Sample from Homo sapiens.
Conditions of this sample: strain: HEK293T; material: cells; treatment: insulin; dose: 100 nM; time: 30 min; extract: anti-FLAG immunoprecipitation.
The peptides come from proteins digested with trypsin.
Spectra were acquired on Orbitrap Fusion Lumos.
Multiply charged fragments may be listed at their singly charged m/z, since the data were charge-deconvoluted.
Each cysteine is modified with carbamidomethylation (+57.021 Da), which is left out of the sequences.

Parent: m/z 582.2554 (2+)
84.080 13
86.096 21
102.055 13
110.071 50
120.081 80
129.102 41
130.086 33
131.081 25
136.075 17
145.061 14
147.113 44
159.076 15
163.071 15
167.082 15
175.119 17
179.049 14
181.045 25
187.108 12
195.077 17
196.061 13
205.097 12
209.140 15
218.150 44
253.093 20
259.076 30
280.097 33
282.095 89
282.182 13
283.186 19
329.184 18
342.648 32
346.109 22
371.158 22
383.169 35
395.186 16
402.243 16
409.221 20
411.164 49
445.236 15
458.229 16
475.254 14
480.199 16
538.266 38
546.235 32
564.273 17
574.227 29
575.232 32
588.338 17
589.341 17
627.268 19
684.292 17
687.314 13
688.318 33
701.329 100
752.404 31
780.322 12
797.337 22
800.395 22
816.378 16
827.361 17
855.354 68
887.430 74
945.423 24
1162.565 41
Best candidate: EM[Oxidation]SVYEAYR
Chance of being right: 99%
Competing matches: n/a
Chemical formula: C50H74N12O18S
Theoretical neutral mass: 1162.4965 Da
Share of listed intensity explained: 20%
Cleavages seen: 6 of 8
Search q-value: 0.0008
Protein's organism: Homo sapiens
Labelled peaks: 102.06: a1; 136.08: immonium Y; 175.12: y1; 259.08: b2-H2O; 346.11: b3-H2O; 409.22: y3; 538.27: y4; 701.33: y5; 800.40: y6; 887.43: y7